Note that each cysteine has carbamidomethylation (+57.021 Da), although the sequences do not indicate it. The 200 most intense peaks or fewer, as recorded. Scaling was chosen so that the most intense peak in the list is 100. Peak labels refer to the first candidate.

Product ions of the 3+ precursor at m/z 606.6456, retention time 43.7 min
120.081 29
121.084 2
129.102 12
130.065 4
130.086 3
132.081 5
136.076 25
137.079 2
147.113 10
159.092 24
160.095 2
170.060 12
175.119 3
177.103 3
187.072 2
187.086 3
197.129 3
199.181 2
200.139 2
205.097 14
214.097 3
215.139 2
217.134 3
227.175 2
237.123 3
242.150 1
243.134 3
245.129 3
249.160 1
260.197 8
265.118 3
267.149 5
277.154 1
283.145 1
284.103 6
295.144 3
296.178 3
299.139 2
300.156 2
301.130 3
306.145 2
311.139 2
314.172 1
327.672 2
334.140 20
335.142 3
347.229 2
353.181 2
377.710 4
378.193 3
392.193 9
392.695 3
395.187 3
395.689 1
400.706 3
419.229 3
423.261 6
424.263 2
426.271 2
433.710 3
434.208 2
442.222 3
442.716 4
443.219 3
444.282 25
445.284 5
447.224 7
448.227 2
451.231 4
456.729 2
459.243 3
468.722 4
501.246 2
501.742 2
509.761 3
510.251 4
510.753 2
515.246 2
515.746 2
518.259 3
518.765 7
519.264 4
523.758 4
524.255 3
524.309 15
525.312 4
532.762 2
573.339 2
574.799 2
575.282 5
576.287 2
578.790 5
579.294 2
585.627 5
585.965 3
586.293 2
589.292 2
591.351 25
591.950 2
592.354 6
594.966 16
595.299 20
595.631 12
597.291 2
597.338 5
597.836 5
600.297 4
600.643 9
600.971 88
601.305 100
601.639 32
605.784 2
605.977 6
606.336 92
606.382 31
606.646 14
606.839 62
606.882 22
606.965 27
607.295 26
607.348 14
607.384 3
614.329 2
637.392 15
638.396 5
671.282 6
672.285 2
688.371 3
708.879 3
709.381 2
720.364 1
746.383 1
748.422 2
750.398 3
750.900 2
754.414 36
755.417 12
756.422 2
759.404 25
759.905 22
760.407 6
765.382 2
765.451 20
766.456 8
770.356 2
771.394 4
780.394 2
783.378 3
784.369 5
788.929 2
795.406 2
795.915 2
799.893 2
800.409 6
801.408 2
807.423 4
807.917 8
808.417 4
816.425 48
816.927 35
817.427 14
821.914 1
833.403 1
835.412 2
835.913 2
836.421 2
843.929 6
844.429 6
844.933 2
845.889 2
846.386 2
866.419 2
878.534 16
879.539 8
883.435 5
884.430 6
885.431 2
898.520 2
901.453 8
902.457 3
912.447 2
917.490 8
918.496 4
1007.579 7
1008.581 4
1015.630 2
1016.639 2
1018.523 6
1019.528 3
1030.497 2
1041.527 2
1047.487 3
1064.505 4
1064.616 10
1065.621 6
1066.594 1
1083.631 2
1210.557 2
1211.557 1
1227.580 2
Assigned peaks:
m/z 120.08: immonium F
m/z 121.08: immonium F iso1
m/z 129.10: y1-H2O
m/z 130.09: y1-NH3
m/z 136.08: immonium Y
m/z 137.08: immonium Y iso1
m/z 147.11: y1
m/z 159.09: immonium W
m/z 160.10: immonium W iso1
m/z 215.14: int(IE-CO)
m/z 217.13: int(FP-CO)
m/z 237.12: int(TY-CO)
m/z 243.13: int(IE)
m/z 245.13: int(FP)
m/z 260.20: y2
m/z 265.12: int(TY)
m/z 283.15: int(YF-CO)
m/z 284.10: b2-NH3
m/z 296.18: y5^2+
m/z 301.13: b2
m/z 311.14: int(YF)
m/z 327.67: b5-NH3^2+
m/z 347.23: y3
m/z 377.71: y6^2+
m/z 392.19: b6-NH3^2+
m/z 392.70: b6-NH3^2+ iso1
m/z 400.71: b6^2+
m/z 426.27: y4-H2O
m/z 442.22: b7-H2O^2+
m/z 442.72: b7-NH3^2+
m/z 443.22: b7-NH3^2+ iso1
m/z 444.28: y4
m/z 445.28: y4 iso1
m/z 451.23: b7^2+
m/z 459.24: y7^2+
m/z 509.76: y8^2+
m/z 523.76: b8-H2O^2+
m/z 524.26: b8-H2O^2+ iso1
m/z 532.76: b8^2+
m/z 573.34: y5-H2O
m/z 591.35: y5
m/z 592.35: y5 iso1
m/z 600.64: precursor-H2O^3+
m/z 600.97: precursor-NH3^3+
m/z 601.31: precursor-NH3^3+ iso1
m/z 601.64: precursor-NH3^3+ iso2
m/z 606.65: precursor^3+
m/z 708.88: y11^2+
m/z 709.38: y11^2+ iso1
m/z 750.40: y12-H2O^2+
m/z 750.90: y12-H2O^2+ iso1
m/z 754.41: y6
m/z 755.42: y6 iso1
m/z 756.42: y6 iso2
m/z 759.40: y12^2+
m/z 759.91: y12^2+ iso1
m/z 760.41: y12^2+ iso2
m/z 783.38: b6-NH3
m/z 800.41: b6
m/z 801.41: b6 iso1
m/z 807.42: y13-H2O^2+
m/z 807.92: y13-NH3^2+
m/z 808.42: y13-NH3^2+ iso1
m/z 816.43: y13^2+
m/z 816.93: y13^2+ iso1
m/z 817.43: y13^2+ iso2
m/z 883.44: b7-H2O
m/z 884.43: b7-NH3
m/z 885.43: b7-NH3 iso1
m/z 901.45: b7
m/z 902.46: b7 iso1
m/z 1018.52: y8
m/z 1019.53: y8 iso1
m/z 1047.49: b8-NH3
m/z 1210.56: b9-NH3
m/z 1211.56: b9-NH3 iso1
m/z 1227.58: b9
Candidate: WNTRIETYYFPSLK (0.99)
Formula: C87H124N20O23 | Precursor error: +0.1 ppm | Explained intensity: 51% | Residues whose order the peaks leave open: R4-E6

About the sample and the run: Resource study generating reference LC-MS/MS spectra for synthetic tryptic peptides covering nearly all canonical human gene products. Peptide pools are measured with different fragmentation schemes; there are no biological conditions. The sample: run type: standard. Fragmentation by HCD. Material: synthetic peptides.